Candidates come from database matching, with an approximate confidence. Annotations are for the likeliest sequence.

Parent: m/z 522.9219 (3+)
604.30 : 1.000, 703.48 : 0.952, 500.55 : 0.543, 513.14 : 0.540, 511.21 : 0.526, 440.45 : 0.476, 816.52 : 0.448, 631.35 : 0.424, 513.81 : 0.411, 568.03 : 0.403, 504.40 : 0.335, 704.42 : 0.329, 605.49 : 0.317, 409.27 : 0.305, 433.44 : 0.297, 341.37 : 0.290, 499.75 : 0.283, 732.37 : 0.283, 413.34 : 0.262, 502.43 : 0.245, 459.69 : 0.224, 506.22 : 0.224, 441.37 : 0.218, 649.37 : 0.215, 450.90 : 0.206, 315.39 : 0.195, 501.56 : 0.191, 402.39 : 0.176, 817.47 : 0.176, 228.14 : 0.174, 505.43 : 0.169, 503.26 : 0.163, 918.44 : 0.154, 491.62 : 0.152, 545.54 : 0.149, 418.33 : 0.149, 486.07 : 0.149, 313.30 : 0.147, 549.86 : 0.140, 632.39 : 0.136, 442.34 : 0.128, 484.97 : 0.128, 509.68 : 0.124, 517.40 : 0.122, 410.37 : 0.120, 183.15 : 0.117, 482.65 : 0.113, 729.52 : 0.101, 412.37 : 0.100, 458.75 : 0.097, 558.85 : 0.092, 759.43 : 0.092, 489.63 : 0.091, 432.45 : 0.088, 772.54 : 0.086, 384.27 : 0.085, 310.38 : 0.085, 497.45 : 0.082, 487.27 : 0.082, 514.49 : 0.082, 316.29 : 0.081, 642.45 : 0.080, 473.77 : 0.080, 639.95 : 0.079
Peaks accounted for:
* 418.33 = y7++
* 433.44 = y4
* 459.69 = b9++ or y8-H2O++
* 568.03 = b11++
* 631.35 = b7
* 632.39 = b7 isotope
* 639.95 = b13++
* 649.37 = y6
* 732.37 = b8
* 918.44 = b9
Leading candidate: KSSTGAVTWESGSNR, probability 90%
Mods: none
Formula: C64H103N21O25
Monoisotopic mass: 1565.7434 Da
Share of listed intensity explained: 16%
Bonds covered: 5 of 14
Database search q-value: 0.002
Protein: Glucoamylase (M408DRAFT_328496, A0A0C2WVD7)
Organism: Serendipita vermifera

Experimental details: Taxon: Serendipita vermifera MAFF 305830. Recorded for this sample: method: 2D LC-MS/MS, LTQ Orbitrap. enzyme=trypsin. Fragment m/z values are accurate only to about 0.5.